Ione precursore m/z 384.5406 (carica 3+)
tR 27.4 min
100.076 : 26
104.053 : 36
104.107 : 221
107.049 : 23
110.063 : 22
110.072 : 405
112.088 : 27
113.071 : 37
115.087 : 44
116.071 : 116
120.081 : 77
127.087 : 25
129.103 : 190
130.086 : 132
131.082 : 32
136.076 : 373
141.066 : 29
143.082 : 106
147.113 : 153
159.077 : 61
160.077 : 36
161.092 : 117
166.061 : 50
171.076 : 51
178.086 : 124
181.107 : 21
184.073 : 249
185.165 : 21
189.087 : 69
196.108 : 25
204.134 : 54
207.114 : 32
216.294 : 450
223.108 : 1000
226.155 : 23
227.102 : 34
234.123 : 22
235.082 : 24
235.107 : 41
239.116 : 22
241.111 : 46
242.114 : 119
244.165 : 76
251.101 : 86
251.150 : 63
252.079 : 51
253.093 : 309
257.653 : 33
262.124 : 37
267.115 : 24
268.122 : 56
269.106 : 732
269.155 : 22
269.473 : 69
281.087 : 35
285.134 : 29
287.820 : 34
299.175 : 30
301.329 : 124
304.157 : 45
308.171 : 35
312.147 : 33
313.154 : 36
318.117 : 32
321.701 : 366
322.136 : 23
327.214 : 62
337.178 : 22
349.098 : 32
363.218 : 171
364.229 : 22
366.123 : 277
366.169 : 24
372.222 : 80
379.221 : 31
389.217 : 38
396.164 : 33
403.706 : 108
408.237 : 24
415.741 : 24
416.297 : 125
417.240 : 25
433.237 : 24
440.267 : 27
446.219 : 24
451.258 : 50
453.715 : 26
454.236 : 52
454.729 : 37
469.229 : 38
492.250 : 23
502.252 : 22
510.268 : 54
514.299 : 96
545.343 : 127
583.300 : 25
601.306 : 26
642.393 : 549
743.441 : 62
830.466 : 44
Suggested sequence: SYASTPELRK - 99%
Calculated monoisotopic mass: 1150.5982 Da
Error: +1.5 ppm
Backbone bonds with an ion: 7 of 9
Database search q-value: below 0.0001
Measured neutral mass: 1150.600 Da
Interpreted peaks: 112.088: immonium R-17; 129.103: y1-18; 130.086: y1-17; 136.076: immonium Y; 147.113: y1; 223.108: a2; 251.101: b2; 321.701: y5^2; 322.136: b3; 363.218: y6-18^2; 372.222: y6^2; 415.741: y7^2; 416.297: y3; 451.258: y8^2; 545.343: y4; 642.393: y5; 743.441: y6; 830.466: y7

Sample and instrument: This sample is of Mus musculus origin. Digested with trypsin. Setup: Q Exactive HF, HCD.